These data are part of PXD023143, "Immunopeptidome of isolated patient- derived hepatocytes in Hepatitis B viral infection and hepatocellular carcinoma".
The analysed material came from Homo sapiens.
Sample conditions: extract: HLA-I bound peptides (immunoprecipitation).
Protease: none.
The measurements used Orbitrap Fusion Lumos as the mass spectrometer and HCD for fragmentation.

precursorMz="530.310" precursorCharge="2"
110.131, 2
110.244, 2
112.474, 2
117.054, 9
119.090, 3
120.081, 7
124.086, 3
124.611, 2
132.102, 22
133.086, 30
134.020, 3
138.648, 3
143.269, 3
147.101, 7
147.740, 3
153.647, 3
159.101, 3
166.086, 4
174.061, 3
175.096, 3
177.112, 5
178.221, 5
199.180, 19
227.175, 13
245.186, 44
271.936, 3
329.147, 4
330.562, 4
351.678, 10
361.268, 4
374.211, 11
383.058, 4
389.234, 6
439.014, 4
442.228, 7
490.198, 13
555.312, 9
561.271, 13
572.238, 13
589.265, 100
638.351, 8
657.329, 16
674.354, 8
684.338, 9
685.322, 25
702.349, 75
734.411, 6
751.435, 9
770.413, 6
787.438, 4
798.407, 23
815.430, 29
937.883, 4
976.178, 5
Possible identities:
#1 M[+15.9949]IDNVILLI 99%
PTMs: oxidation on M1; Molecular formula: C48H86N10O14S; Theoretical neutral mass: 1058.6046 Da; Matched intensity: 66%; Protein match: V-type proton ATPase subunit d 1 (ATP6V0D1, P61421); Organism: Homo sapiens; Order taken from the database: M1-N4
Fragment ions: 132.102 y1+ | 227.175 y2-H2O+ | 245.186 y2+ | 329.147 DNV internal | 442.228 IDNV internal | 490.198 b4+ | 561.271 a5+ | 572.238 b5-NH3+ | 589.265 b5+ | 638.351 b6-CH4SO+ | 674.354 a6+ | 684.338 b6-H2O+ | 685.322 b6-NH3+ | 702.349 b6+ | 751.435 b7-CH4SO+ | 787.438 a7+ | 798.407 b7-NH3+ | 815.430 b7+